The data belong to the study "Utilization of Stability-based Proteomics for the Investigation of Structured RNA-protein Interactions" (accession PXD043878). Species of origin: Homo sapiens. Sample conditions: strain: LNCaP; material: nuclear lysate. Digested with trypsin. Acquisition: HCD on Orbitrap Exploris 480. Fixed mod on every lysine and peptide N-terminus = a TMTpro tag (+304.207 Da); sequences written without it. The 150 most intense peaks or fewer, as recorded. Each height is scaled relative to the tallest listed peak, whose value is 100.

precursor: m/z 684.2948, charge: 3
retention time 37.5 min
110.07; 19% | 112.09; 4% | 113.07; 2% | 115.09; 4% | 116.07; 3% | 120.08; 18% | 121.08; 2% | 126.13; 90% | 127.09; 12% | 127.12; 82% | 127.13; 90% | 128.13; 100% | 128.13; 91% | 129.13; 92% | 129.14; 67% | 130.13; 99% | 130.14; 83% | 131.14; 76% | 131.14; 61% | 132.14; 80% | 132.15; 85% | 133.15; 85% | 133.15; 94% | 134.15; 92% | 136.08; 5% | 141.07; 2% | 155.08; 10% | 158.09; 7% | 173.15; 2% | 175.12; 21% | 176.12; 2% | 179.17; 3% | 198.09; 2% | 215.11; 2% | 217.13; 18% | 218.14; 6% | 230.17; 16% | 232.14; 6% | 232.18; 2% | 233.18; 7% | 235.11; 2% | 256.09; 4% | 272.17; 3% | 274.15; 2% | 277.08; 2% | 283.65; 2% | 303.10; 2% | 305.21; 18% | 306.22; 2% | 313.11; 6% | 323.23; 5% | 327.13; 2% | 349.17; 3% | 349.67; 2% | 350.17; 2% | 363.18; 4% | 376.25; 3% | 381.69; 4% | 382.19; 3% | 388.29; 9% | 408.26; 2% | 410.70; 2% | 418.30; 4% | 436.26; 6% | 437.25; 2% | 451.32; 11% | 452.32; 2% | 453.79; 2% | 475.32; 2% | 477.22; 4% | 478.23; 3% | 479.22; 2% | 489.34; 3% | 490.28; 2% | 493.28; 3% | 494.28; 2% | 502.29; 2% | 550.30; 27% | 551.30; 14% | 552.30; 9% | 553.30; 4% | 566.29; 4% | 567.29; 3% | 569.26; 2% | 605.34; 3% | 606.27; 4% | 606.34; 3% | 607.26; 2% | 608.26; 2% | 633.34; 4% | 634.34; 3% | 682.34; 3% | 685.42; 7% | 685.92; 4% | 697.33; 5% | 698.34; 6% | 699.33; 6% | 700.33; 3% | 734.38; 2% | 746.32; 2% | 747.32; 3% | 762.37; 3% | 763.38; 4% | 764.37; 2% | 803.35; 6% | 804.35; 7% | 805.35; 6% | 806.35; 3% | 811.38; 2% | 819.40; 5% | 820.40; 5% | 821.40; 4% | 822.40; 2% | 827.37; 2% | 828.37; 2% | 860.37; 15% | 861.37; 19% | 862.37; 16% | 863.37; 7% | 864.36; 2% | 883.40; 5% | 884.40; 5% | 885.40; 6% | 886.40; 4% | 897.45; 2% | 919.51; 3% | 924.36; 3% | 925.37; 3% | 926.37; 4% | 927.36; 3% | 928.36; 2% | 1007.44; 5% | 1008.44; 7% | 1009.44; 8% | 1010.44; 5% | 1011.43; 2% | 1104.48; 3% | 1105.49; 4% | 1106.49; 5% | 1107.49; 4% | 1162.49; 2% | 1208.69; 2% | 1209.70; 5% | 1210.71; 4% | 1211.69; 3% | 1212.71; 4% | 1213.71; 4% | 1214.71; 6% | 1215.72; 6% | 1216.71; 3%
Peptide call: MGGM[Oxidation]EGPFGGGM[Oxidation]ENMGR, 98%
Modified residues: oxidation on M4 and oxidation on M12; Molecular formula: C76[13C]7H132N22[15N]2O28S4; Monoisotopic mass: 2049.8701 Da; Error: -3.7 ppm; Share of listed intensity explained: 78%; From protein: Heterogeneous nuclear ribonucleoprotein M (HNRNPM, P52272); Location: 346-362; Protein's organism: Homo sapiens; Observed mass: 2049.863 Da
What each peak is: 128.13 [tag reporter], 130.13 [tag reporter], 133.15 [tag reporter], 129.13 [tag reporter], 134.15 [tag reporter], 128.13 [tag reporter], 127.13 [tag reporter], 126.13 [tag reporter], 133.15 [tag reporter], 132.15 [tag reporter], 130.14 [tag reporter], 127.12 [tag reporter], 132.14 [tag reporter], 131.14 [tag reporter], 129.14 [tag reporter], 131.14 [tag reporter], 550.30 [b3+], 175.12 [y1+], 120.08 [F immonium], 305.21 [cleaved tag], 860.37 [y9-CH4SO+], 551.30 [b3+ isotope], 158.09 [y1-NH3+], 436.26 [b1+], 232.14 [y2+], 803.35 [y8-CH4SO+], 697.33 [b4+], 819.40 [b6-CH4SO+], 820.40 [b6-CH4SO+ isotope], 883.40 [b6+], 884.40 [b6+ isotope], 1007.44 [y10-CH4SO+], 633.34 [b4-CH4SO+], 821.40 [b6-CH4SO+ 2nd isotope], 112.09 [R-NH3 immonium], 477.22 [y4+], 363.18 [y3+], 606.27 [y5+], 493.28 [b2+], 634.34 [b4-CH4SO+ isotope], 925.37 [y9+ isotope], 762.37 [b5-CH4SO+], 924.36 [y9+], 437.25 [b1+ isotope], 408.26 [a1+], 215.11 [y2-NH3+], 494.28 [b2+ isotope], 607.26 [y5+ isotope], 176.12 [y1+ isotope], 121.08 [F immonium isotope], 306.22 [cleaved tag isotope]